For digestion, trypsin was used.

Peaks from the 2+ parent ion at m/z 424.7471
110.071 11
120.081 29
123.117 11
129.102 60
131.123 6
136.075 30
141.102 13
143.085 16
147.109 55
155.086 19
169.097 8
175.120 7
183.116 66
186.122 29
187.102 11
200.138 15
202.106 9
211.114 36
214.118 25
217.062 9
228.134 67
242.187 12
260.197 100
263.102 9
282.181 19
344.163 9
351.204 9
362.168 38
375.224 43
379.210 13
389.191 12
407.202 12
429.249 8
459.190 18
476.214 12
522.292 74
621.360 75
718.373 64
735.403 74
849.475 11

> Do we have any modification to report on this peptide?
No.

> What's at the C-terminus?
Lysine (K).

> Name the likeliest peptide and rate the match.
  LNVFDLK: 0.99

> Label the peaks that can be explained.
- F immonium, 120.081
- y1-H2O, 129.102
- int NV-CO, 186.122
- a2, 200.138
- int NV, 214.118
- b2, 228.134
- y2-H2O, 242.187
- y2, 260.197
- int FD, 263.102
- int VFD, 362.168
- y3, 375.224
- int NVFD, 476.214
- y4, 522.292
- y5, 621.360
- y6-NH3, 718.373
- y6, 735.403